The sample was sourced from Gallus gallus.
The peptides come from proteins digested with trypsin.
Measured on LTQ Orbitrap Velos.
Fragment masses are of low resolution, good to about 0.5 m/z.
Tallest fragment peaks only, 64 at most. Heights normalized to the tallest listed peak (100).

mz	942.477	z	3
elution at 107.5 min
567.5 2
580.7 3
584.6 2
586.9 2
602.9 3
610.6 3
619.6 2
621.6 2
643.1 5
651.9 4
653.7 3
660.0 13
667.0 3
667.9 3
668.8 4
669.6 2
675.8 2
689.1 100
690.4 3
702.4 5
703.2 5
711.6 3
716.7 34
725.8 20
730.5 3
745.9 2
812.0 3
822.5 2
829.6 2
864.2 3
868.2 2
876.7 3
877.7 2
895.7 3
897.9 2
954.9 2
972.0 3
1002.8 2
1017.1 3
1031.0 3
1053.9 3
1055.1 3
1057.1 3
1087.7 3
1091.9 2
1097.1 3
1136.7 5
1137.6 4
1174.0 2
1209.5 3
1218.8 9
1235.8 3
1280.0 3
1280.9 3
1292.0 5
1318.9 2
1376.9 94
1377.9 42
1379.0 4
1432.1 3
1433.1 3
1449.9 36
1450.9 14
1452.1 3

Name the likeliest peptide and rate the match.
SRVQC[+57.0215]VFDVSGTLPPEEASLVYFPK 99%

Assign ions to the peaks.
1376.9 y12, 689.1 y12++, 868.2 y16++, 730.5 b6, 1235.8 b11, 1449.9 b13, 725.8 b13++, 660.0 b12-H2O++, 716.7 b13-H2O++, 1377.9 y12 isotope, 1450.9 b13 isotope

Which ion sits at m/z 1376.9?
Peak at m/z 1376.9, assigned y12: the last 12 residues (PPEEASLVYFPK), charge 1+.